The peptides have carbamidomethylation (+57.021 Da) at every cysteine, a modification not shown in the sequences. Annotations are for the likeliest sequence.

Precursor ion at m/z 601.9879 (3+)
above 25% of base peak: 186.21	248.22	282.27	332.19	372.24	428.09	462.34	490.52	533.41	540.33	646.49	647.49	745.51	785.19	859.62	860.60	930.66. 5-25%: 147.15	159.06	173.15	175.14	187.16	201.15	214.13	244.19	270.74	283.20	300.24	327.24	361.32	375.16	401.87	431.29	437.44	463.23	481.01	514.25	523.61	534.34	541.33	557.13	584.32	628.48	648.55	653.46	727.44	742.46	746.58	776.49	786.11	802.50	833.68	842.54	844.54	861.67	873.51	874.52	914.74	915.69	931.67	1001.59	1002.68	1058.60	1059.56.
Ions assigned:
147.15 → y1 +K
248.22 → y2 +T
361.32 → y3 +I
462.34 → y4 +T
533.41 → y5 +A
646.49 → y6 +L
745.51 → y7 +V
860.60 → y8 +N(+0.98)
1002.68 → y10 +AA
201.15 → b2 +IS
300.24 → b3 +V
431.29 → b4 +M
873.51 → b9
437.44 → b9 2+
628.48 → y6-H2O
842.54 → y8-H2O
282.27 → b3-H2O
173.15 → a2
802.50 → b8 or y16 2+
463.23 → y4 isotope
534.34 → y5 isotope
647.49 → y6 isotope
746.58 → y7 isotope
861.67 → y8 isotope
874.52 → b9 isotope
Sequence: ISVMGGEQAAN(+0.98)VLATITK [55%] or ISVMGGEQ(+0.98)AANVLATITK [40%]
The doubt is over which residue is modified.
Protein: Methylcrotonoyl-CoA carboxylase beta chain, mitochondrial (MCCC2, Q9HCC0)
Taxon: Homo sapiens

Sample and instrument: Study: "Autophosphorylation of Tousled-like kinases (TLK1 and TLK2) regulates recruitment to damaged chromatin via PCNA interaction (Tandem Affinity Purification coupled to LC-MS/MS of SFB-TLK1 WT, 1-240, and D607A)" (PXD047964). Source organism: Homo sapiens. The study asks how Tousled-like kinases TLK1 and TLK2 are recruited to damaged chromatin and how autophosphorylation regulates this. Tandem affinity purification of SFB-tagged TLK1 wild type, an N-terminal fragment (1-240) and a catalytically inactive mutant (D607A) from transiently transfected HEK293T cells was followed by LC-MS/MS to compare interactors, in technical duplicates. Sample details: strain: HEK293T; material: cells; treatment: tandem affinity purification with SFB-TLK1 bait; extract: streptavidin and S-protein affinity purified complexes. The peptides come from proteins digested with trypsin. The measurements were made on Orbitrap Fusion Lumos. Low-resolution MS/MS; allow 0.5 m/z on fragment masses.